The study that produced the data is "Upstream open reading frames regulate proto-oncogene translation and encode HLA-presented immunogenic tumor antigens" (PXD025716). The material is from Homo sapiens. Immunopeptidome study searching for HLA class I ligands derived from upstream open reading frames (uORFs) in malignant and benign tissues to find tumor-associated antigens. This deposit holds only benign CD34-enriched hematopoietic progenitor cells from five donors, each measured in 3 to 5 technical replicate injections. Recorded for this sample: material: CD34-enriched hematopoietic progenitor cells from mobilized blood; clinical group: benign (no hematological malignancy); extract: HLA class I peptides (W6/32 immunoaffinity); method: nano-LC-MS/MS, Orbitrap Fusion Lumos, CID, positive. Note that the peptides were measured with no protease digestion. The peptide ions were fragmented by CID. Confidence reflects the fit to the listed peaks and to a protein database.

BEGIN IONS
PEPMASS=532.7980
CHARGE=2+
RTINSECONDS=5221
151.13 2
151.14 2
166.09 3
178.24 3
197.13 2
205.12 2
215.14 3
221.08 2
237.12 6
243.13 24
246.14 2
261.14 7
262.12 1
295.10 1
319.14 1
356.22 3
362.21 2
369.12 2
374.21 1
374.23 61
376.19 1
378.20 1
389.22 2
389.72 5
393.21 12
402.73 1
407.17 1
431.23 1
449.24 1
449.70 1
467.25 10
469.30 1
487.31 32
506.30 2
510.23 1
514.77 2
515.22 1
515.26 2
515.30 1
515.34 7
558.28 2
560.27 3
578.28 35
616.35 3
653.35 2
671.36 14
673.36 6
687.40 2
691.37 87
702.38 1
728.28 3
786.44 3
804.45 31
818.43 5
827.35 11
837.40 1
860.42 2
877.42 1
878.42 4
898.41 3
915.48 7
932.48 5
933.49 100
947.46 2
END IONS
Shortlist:
* YLTAEILEL: 0.99
Modifications: none
Precursor mass error: +1.2 ppm
Matched intensity: 75%
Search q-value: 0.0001
Peak annotations:
197.13,internal LT-H2O
215.14,internal LT
243.13,y2-H2O
261.14,y2
356.22,y3-H2O
374.23,y3
378.20,b3
431.23,b4-H2O
449.24,b4
469.30,y4-H2O
487.31,y4
560.27,b5-H2O
578.28,b5
616.35,y5
673.36,b6-H2O
687.40,y6
691.37,b6
786.44,b7-H2O
804.45,b7
915.48,b8-H2O
933.49,b8